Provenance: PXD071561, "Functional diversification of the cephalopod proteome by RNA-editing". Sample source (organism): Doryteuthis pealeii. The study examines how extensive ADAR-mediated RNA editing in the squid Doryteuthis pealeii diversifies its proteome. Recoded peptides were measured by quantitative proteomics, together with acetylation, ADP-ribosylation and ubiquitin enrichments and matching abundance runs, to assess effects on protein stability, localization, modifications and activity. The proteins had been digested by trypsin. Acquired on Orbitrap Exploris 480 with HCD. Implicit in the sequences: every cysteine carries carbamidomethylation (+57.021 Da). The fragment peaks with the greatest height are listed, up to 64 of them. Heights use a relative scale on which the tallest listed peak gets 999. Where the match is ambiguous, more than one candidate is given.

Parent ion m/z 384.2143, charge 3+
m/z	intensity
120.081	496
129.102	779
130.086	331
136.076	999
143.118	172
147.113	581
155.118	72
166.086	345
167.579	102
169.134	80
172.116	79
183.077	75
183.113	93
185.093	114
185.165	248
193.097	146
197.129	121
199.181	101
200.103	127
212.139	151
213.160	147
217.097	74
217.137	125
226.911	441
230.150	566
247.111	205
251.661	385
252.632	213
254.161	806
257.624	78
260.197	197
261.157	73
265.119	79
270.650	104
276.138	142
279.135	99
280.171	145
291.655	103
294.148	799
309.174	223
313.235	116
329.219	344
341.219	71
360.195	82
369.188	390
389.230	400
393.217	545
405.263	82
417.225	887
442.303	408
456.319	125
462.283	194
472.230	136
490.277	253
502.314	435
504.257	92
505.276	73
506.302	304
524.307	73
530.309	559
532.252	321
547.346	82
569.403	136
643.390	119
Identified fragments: 129.10 (y1-H2O) | 130.09 (y1-NH3) | 136.08 (imm. Y) | 147.11 (y1) | 185.09 (a2) | 230.15 (y2-CH4SO) | 257.62 (b4-H2O^2+) | 276.14 (y2-H2O) | 294.15 (y2) | 329.22 (y3-CH4SO) | 360.20 (internal LVM[+15.9949]) | 369.19 (b3) | 393.22 (y3) | 417.23 (internal PRY) | 442.30 (y4-CH4SO) | 504.26 (a4) | 506.30 (y4) | 530.31 (internal PRYI) | 532.25 (b4) | 643.39 (internal PRYIL)
Assignment: DPRYILVM[+15.9949]K (almost certain, 99%)
Molecular formula: C52H87N13O14S
Intensity explained: 51%
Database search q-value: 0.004
From protein: Sodium/potassium-transporting ATPase subunit alpha (A4LAB2)
Residues: 505-513
Peptide ends: one end was not made by the enzyme
Residues the ladder does not order: D1-R3